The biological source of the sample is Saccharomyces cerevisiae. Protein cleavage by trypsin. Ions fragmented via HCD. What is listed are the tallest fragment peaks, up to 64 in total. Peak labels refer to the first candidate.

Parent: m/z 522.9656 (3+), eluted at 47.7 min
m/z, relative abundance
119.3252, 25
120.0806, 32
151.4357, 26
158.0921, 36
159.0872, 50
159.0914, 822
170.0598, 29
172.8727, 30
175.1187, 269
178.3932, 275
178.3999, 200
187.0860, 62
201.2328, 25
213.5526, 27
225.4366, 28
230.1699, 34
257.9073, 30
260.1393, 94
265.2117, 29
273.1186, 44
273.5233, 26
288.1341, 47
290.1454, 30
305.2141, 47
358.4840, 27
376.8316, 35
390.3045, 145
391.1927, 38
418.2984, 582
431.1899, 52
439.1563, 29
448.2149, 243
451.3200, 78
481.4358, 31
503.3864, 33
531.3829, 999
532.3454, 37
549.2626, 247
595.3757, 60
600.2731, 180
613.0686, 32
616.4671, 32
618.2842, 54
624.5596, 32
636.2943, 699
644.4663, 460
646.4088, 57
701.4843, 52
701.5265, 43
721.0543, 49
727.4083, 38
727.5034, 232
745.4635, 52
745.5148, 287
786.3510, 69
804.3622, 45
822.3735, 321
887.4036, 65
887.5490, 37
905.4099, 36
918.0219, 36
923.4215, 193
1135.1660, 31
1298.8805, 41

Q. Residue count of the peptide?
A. 11 residues.

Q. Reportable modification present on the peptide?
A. Yes, the peptide is modified: a TMTpro tag on the N-terminus.

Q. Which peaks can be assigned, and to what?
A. 531.3829 [b(2)], 159.0914 [imm W], 636.2943 [y(6)], 418.2984 [b(1)], 644.4663 [b(3)], 822.3735 [y(7)], 745.5148 [b(4)], 175.1187 [y(1)], 549.2626 [y(5)], 448.2149 [y(4)], 727.5034 [b(4)-18], 923.4215 [y(8)], 390.3045 [a(1)], 260.1393 [TW-28 internal], 618.2842 [y(6)-18], 431.1899 [y(4)-17], 305.2141 [intact tag], 288.1341 [TW internal], 804.3622 [y(7)-18], 273.1186 [y(2)-17], 391.1927 [y(3)], 905.4099 [y(8)-18], 158.0921 [y(1)-17], 503.3864 [a(2)], 616.4671 [a(3)], 290.1454 [y(2)]

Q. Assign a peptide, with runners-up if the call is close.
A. [+304.2071]-ILITWSTGTDR
Est. probability: 99%